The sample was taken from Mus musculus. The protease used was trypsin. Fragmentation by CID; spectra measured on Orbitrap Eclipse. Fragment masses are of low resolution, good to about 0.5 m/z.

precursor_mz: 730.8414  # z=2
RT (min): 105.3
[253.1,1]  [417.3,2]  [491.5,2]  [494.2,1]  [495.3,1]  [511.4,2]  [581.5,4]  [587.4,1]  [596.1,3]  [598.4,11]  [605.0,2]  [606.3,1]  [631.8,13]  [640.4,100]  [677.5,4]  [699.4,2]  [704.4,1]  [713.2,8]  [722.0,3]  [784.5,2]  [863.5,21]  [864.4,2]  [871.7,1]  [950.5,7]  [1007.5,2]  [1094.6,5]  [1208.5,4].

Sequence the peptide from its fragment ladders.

The 2+ precursor at m/z 730.8414 corresponds to a neutral mass of 1459.668 Da.

The b series goes from the N-terminus, and its starting value is a proton (1.007):
b1 491.5: +490.5 = W with the terminal +304.21
b ion 677.5: +186.0 = a gap (could be W, or A + D, or E + G, or S + V, in either order)
b ion 863.5: +186.0 = W
b ion 950.5: +87.0 = S
b ion 1007.5: +57.0 = G
b ion 1094.6: +87.1 = S
b ion 1208.5: +113.9 = N
Beyond the last b ion, up to the whole peptide (MH+, less water): 234.2 = a gap (could be A + Y, or F + S, or H + P, or M(+15.99) + S, in either order)

Sequence with mass gaps: (+304.21)-W{186.0}WSGSN{234.2}.

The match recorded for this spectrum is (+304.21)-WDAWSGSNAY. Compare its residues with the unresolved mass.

186.0 = DA (calculated 186.064)
234.2 = AY (calculated 234.100)
The peptide's calculated mass is 1459.669 Da.

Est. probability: 99%
Peak labels: y2 +AY 253.1, y6 598.4, b1 +(+304.21)-W 491.5, b3 +DA 677.5, b4 +W 863.5, b5 +S 950.5, b6 +G 1007.5, b7 +S 1094.6, b8 +N 1208.5, y6-NH3 581.5, parent-H2O²⁺ 722.0, b4 iso1 864.4